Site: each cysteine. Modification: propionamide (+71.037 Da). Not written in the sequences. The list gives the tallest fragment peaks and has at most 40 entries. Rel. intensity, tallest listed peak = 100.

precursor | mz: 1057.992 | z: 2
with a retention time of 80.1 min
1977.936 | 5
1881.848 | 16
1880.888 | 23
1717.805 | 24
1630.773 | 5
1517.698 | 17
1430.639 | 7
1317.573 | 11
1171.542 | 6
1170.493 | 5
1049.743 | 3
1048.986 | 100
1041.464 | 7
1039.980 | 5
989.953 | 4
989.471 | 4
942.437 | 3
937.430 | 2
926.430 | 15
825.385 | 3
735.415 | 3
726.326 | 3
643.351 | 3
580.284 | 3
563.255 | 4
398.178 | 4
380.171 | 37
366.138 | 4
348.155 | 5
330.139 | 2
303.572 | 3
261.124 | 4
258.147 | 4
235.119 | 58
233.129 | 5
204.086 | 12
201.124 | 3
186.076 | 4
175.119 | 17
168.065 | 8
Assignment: HPYSISLFEDTVYWSDR (confident, 99%)
Elemental formula: C98H135N23O30; Calculated mass: 2113.9745 Da; Cleavages seen: 14 of 16; Organism: Bos taurus
Annotated peaks:
precursor-H2O++	1048.986
b2+	235.119
b3-H2O+	380.171
y14+	1717.805
y15+	1880.888
y1+	175.119
y12+	1517.698
y7+	926.430
y10+	1317.573
y8+	1041.464
y11+	1430.639
b10-H2O+	1171.542
y16+	1977.936
y13+	1630.773
y9+	1170.493
internal PY-CO	233.129
internal PYS	348.155
y4+	563.255
internal PY	261.124
y16++	989.471
b3+	398.178
b5-H2O+	580.284
y5+	726.326
internal SI	201.124
y6+	825.385

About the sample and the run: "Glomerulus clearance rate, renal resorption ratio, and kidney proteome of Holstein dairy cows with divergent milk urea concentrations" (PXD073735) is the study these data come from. Organism: Bos taurus. The sample: strain: German Holstein; material: kidney cortex and medulla; medium: total mixed ration, 15% crude protein. Protease: trypsin. Mass spectrometer: Q Exactive HF.